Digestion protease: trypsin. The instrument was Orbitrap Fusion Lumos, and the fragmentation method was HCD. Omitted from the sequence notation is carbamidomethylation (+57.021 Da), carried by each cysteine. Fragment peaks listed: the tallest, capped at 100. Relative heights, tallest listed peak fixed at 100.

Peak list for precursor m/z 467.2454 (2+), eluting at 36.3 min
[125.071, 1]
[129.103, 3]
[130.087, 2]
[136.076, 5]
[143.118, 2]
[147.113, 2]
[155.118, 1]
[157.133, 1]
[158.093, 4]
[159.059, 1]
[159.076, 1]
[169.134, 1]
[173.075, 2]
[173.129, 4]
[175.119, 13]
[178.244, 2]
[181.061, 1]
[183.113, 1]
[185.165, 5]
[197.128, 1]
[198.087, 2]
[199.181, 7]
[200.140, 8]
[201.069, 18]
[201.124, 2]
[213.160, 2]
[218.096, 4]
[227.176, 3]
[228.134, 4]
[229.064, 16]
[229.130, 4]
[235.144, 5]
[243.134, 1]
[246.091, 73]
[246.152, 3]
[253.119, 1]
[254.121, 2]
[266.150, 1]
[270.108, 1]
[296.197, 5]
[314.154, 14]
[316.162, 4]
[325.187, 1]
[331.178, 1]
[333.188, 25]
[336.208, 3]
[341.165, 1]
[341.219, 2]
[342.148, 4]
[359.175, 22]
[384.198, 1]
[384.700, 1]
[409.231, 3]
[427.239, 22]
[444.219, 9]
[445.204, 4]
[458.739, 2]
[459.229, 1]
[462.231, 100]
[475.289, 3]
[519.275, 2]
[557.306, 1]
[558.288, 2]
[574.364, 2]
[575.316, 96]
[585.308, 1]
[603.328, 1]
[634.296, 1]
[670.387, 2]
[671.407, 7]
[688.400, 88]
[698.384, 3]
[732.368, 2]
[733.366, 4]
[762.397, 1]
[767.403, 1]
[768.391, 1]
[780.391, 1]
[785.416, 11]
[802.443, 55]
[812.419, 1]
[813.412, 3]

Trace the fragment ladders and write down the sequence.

A precursor at m/z 467.2454 with charge 2+ means a neutral mass of 932.476 Da.

y ions in order from the C-terminus, measured from water plus a proton (19.018):
y1 175.119: +156.101 = R
y3 333.188: +158.069 = possibly A + S, or G + T
y4 462.231: +129.043 = E
y5 575.316: +113.085 = L/I
y6 688.400: +113.084 = L/I
y7 802.443: +114.043 = N
From the final y ion to the full peptide (MH+): 131.04 = M

b series (read from the N-terminus; start 1.007, a proton):
b2 246.091: +245.084 = possibly M + N
b3 359.175: +113.084 = L/I

Putting the steps together: MNLLE<gap 158.069>R. This is not a full sequence. L = Leu or Ile.

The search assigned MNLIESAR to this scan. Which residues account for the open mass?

SA accounts for the 158.069 gap (calc. 158.069).
Its calculated mass is 932.475 Da, and the precursor gives 932.476.

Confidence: 99%
Assigned peaks: 462.23 -> y4, 575.32 -> y5, 688.40 -> y6, 246.09 -> b2, 802.44 -> y7, 333.19 -> y3, 359.18 -> b3, 229.06 -> b2-NH3, 175.12 -> y1, 785.42 -> y7-NH3, 444.22 -> y4-H2O, 200.14 -> internal NL-CO, 199.18 -> internal LI-CO, 218.10 -> a2, 316.16 -> y3-NH3, 228.13 -> internal NL, 445.20 -> y4-NH3, 342.15 -> b3-NH3, 229.13 -> y2-NH3, 158.09 -> y1-NH3, 227.18 -> internal LI, 558.29 -> y5-NH3, 341.22 -> internal NLI, 670.39 -> y6-H2O, 341.17 -> b3-H2O, 243.13 -> internal IE, 557.31 -> y5-H2O, 331.18 -> a3, 159.08 -> internal SA